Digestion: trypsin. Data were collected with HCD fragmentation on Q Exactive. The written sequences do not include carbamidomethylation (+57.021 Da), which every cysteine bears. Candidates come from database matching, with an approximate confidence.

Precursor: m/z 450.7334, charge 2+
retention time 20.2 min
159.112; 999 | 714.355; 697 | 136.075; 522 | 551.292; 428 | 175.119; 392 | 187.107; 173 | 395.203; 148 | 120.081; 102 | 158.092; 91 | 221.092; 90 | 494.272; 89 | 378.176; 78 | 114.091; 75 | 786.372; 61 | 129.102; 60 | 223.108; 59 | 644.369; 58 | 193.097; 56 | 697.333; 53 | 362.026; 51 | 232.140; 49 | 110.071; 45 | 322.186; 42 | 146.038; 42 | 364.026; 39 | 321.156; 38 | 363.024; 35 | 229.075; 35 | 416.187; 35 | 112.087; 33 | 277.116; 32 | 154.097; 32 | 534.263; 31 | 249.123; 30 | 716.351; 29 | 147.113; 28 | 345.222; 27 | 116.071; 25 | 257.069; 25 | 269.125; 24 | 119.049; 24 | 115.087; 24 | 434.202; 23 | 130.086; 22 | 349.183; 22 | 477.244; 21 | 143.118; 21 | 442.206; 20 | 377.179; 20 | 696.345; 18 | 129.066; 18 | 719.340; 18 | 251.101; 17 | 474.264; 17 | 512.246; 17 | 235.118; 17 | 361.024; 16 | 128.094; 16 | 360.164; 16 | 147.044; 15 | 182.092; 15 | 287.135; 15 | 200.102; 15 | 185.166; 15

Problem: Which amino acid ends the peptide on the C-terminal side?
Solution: R (arginine).

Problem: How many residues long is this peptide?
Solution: It contains 8 residues.

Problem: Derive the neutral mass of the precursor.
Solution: That works out to 899.452 Da: (m/z − 1.00728) × 2.

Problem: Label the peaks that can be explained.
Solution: 175.119 is y1 +R, 395.203 is y3 +GY, 494.272 is y4 +V, 551.292 is y5 +G, 714.355 is y6 +Y, 187.107 is b2 +SV, 158.092 is y1-NH3, 321.156 is y2-NH3, 378.176 is y3-NH3, 477.244 is y4-NH3, 534.263 is y5-NH3, 697.333 is y6-NH3, 159.112 is a2, 193.097 is YG-CO internal, 221.092 is YG internal, 377.179 is YGVG internal, 112.087 is immonium R-NH3, 136.075 is immonium Y

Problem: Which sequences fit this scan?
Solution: SVYGVGYR
Match confidence: 0.99

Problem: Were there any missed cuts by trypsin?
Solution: No missed cleavages.